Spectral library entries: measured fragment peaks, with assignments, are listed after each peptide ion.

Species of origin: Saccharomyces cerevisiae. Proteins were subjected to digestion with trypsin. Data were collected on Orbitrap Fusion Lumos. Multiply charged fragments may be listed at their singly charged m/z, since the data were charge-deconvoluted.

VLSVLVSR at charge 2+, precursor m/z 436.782
185.165  34.4 a2
187.108  2.9 internal-SV
197.129  4.1
199.181  1.7
201.124  3.0 internal-LS
207.113  1.4
213.160  12.6 b2
215.139  1.7
217.134  1.9
225.124  1.2
245.126  3.7 y2-NH3
258.145  1.2
260.197  1.9
262.152  2.3 y2
282.182  5.5 b3-H2O
300.193  8.9 b3
334.034  5.0
338.195  1.2
344.194  2.1 y3-NH3
353.256  1.1
361.221  7.8 y3
373.221  1.8
388.256  1.0
399.262  1.3 b4
457.277  1.2 y4-NH3
474.304  19.8 y4
486.304  2.3
502.252  2.1
573.373  10.9 y5
578.331  1.4
630.388  1.9
642.394  2.6 y6-H2O
644.375  1.1
645.376  3.4
660.405  100.0 y6
670.389  3.1
675.384  1.5
755.478  3.0 y7-H2O
758.463  1.6
773.489  15.6 y7
1110.573  1.8
Confidence: 99%

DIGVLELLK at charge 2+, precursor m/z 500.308
183.113  4.0
185.128  1.0
185.166  1.7 internal-VL-CO
187.086  1.5
197.129  2.1
199.181  1.3
201.088  2.6
201.124  100.0 a2
212.103  1.1
213.160  1.3 internal-VL
215.140  2.5 internal-LE-CO
217.134  1.3
223.108  2.1
227.103  1.3
229.119  12.2 b2
243.134  5.5 internal-LE
245.128  1.1
254.150  2.5
258.124  1.8
260.197  5.4 y2
270.181  3.1 internal-IGV
272.176  6.9
286.140  9.9 b3
300.171  11.3
310.142  1.0
322.188  1.2
323.191  1.7
328.153  1.0
332.161  1.2
356.217  8.9 internal-LEL
370.138  1.2
371.209  4.5
373.282  7.5 y3
381.215  1.1
387.166  2.3
399.224  7.2 internal-GVLE
447.788  1.2
467.288  3.1
482.201  1.2
484.314  4.4 y4-H2O
487.243  1.2
494.297  2.3
502.326  4.4 y4
504.280  1.6
512.309  7.8
558.257  1.1
597.396  1.6 y5-H2O
615.408  16.8 y5
625.393  4.1
714.477  4.0 y6
748.345  2.6
752.376  1.7
753.375  3.1
754.381  3.7
771.498  85.6 y7
835.381  3.1
885.415  1.8
Confidence: 99%

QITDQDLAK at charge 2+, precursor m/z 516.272
187.108  4.1
187.144  4.8 internal-IT-CO
189.087  3.0 internal-TD-CO
196.144  23.8
197.128  44.1 internal-IT-H2O
199.072  4.2 internal-TD-H2O
200.139  3.0 y2-H2O
201.123  5.1 y2-NH3
203.103  5.0
214.145  2.7
214.155  32.0 a2
215.139  3.3 internal-IT
217.082  10.5 internal-TD
218.150  19.6 y2
224.139  11.0 b2-H2O
225.123  5.6 b2-NH3
242.150  4.9 b2
244.093  5.6 internal-DQ
246.181  3.1
249.160  6.5
326.171  7.4 b3-NH3
331.234  13.2 y3
345.140  2.8 internal-TDQ
358.254  4.2
359.120  5.3 internal-DQD
360.181  2.8
373.221  2.6
395.700  6.8 y7 2+
440.214  9.3 b4-H2O
442.156  3.6
446.261  11.2 y4
460.168  7.3 internal-TDQD
472.203  3.8 internal-DQDL
498.309  4.2
504.270  2.8
537.895  2.7
556.312  3.6 y5-H2O
557.293  11.5 y5-NH3
568.272  3.4 b5-H2O
573.252  4.6
574.320  27.8 y5
599.166  2.9
626.283  2.9
633.282  3.6
644.289  4.8
683.300  23.3 b6-H2O
684.283  5.3 b6-NH3
689.347  37.6 y6
699.330  3.2
717.835  4.9
772.382  3.5 y7-H2O
790.394  100.0 y7
796.384  13.4 b7-H2O
845.438  3.3
867.420  9.4 b8-H2O
903.478  7.0 y8
941.499  2.9
1006.264  3.3
1006.390  3.2
1013.526  72.7
1126.636  15.2
1269.604  14.3
1331.623  10.5
1432.669  15.7
Confidence: 99%